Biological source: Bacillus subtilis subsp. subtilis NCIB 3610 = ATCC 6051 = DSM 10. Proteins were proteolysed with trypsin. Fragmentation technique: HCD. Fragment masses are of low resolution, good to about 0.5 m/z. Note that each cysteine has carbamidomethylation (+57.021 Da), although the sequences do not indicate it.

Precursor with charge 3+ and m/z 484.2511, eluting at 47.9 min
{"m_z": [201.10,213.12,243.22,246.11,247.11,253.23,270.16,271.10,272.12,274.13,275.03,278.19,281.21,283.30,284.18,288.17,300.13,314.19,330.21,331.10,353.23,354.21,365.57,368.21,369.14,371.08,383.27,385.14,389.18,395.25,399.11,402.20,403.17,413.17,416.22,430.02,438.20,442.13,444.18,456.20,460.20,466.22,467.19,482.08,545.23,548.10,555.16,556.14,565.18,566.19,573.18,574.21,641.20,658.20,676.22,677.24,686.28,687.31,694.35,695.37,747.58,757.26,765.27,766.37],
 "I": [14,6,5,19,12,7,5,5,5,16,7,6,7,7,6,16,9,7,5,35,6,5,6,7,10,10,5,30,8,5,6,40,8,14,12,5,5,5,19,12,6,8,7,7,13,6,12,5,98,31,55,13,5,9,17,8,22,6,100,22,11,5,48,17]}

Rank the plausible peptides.
CLGLELAEYNIR (firm)

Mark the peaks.
y5 = 694.35, y4 = 565.18, b5 = 573.18, y6 = 765.27, y3 = 402.20, b3 = 331.10, y4 M+1 = 566.19, y3-NH3 = 385.14, y5 M+1 = 695.37, b6 = 686.28, b4 = 444.18, a2 = 246.11, y6 M+1 = 766.37, b2 = 274.13, y2 = 288.17, b5 M+1 = 574.21, a5 = 545.23, a4 = 416.22, b5-H2O = 555.16, y3 M+1 = 403.17, b6 M+1 = 687.31, y6²⁺ = 383.27, y2-NH3 = 271.10, b7 = 757.26, b5-H2O M+1 = 556.14, y2-H2O = 270.16

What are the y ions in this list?
y2, y3, y4, y5 and y6.